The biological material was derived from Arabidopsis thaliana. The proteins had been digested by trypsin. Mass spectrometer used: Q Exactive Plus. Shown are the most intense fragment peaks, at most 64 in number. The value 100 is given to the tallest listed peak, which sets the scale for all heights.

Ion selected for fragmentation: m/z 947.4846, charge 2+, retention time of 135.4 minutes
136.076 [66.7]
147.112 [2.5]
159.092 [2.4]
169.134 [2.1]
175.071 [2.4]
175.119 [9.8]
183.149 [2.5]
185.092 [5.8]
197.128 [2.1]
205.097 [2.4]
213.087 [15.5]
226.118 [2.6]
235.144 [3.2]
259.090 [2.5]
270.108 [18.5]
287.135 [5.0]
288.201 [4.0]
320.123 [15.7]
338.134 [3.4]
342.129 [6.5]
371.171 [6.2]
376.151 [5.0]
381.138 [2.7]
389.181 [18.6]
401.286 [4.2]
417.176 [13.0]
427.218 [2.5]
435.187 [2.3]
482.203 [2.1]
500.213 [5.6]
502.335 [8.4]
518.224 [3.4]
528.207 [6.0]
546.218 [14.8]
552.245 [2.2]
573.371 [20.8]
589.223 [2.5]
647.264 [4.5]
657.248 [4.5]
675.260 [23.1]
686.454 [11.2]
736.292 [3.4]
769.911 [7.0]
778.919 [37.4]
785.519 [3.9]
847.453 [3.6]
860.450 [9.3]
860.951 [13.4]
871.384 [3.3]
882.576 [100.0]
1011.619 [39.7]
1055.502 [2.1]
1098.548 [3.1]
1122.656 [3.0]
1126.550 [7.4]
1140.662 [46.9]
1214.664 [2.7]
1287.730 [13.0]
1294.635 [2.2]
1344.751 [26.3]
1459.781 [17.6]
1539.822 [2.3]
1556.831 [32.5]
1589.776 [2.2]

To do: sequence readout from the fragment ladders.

Taking the precursor at m/z 947.4846 with its charge of 2+, we get a neutral mass of 1892.955 Da.

The y series is read from the C-terminus and starts from water plus a proton (19.018):
y1 175.119: +156.101 = R
y2 288.201: +113.082 = L/I
y3 401.286: +113.085 = L/I
y4 502.335: +101.049 = T
y5 573.371: +71.036 = A
y6 686.454: +113.083 = L/I
y7 785.519: +99.065 = V
y8 882.576: +97.057 = P
y9 1011.619: +129.043 = E
y10 1140.662: +129.043 = E
y11 1287.730: +147.068 = F
y12 1344.751: +57.021 = G
y13 1459.781: +115.030 = D
y14 1556.831: +97.050 = P
From the end of the y ladder to the whole peptide (MH+): 337.13 = a stretch of undetermined residues

b fragments, read from the N-terminus, starting with one proton (1.007):
b2 175.071: +174.064 = perhaps A + C, or S + S (order unknown)
b3 338.134: +163.063 = Y
b4 435.187: +97.053 = P

What the steps support is <gap 174.064>YPDGFEEPVLATLLR; they leave the rest open. L = Leu or Ile.

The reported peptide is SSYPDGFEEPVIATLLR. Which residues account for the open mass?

Gap 174.064 -> SS (174.064)
Whole peptide: calculated 1892.952 Da, measured 1892.955.

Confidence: almost certain
Ions assigned: 882.58 is y8; 136.08 is imm(Y); 1140.66 is y10; 1011.62 is y9; 778.92 is y14++; 1556.83 is y14; 1344.75 is y12; 675.26 is int. PDGFEE; 573.37 is y5; 270.11 is int. PDG; 1459.78 is y13; 320.12 is b3-H2O; 213.09 is int. PD; 546.22 is int. PDGFE; 860.95 is y15++ 13C; 417.18 is b4-H2O; 1287.73 is y11; 686.45 is y6; 175.12 is y1; 860.45 is y15++; 502.34 is y4; 769.91 is y14-H2O++; 185.09 is int. PD-CO; 376.15 is int. YPD; 401.29 is y3; 288.20 is y2; 785.52 is y7; 338.13 is b3; 736.29 is b7-H2O; 1122.66 is y10-H2O; 589.22 is b6-H2O; 175.07 is b2; 205.10 is int. GF; 435.19 is b4; 169.13 is int. PV-CO; 197.13 is int. PV